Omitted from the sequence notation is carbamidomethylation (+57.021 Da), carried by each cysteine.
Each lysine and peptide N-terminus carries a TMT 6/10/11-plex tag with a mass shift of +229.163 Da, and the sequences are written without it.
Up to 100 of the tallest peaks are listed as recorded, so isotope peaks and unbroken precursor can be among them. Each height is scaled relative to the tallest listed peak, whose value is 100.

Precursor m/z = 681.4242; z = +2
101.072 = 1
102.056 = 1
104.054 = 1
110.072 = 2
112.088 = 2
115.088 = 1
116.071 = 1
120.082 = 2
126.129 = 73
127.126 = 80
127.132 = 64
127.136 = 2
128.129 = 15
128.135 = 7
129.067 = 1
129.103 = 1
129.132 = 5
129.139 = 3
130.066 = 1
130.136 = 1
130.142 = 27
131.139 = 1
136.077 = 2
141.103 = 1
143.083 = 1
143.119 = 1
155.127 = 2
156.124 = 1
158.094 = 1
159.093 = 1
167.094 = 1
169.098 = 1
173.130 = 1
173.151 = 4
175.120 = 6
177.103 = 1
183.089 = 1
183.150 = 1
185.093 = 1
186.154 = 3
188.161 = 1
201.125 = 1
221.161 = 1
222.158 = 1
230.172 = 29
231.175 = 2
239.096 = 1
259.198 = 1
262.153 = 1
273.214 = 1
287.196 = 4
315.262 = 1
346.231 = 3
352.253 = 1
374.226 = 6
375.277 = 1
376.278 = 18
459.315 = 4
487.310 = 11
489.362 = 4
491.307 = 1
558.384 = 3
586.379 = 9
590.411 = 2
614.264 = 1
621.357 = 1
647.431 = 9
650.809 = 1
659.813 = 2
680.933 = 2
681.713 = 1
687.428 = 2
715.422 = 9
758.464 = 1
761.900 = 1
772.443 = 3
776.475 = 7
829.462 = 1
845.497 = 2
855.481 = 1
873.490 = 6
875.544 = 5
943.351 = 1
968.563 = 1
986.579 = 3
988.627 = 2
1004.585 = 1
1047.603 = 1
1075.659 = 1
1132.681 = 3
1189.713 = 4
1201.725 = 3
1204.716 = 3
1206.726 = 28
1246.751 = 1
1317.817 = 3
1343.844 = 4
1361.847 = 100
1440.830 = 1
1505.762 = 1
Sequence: GSLVQ[Deamidated]GTIK
ID confidence: 99%
Modifications: deamidation on Q5
Calculated mass: 1360.8332 Da
Matched intensity: 82%
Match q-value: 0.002
Protein match: 30S ribosomal protein S1 (rpsA, Q0KDH6)
Residues: 456-464
Taxon: Cupriavidus necator
Labelled peaks: 376.278 y1, 489.362 y2, 590.411 y3, 647.431 y4, 776.475 y5, 875.544 y6, 988.627 y7, 1075.659 y8, 287.196 b1, 374.226 b2, 487.310 b3, 586.379 b4, 715.422 b5, 772.443 b6, 873.490 b7, 986.579 b8, 758.464 y5-H2O, 855.481 b7-H2O, 968.563 b8-H2O, 259.198 a1, 346.231 a2, 459.315 a3, 558.384 a4, 687.428 a5, 845.497 a7, 1361.847 p, 230.172 cleaved tag, 126.129 reporter, 127.126 reporter, 127.132 reporter, 127.136 reporter, 128.129 reporter, 128.135 reporter, 129.132 reporter, 129.139 reporter, 130.136 reporter, 130.142 reporter, 131.139 reporter, 231.175 cleaved tag iso1

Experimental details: The biological material was derived from Cupriavidus necator H16. Experimental condition: strain: H16; material: cells. Digested with trypsin. The spectra were recorded on Q Exactive. These are deconvoluted peaks, so an ion of higher charge, the precursor included, can appear at its 1+ m/z.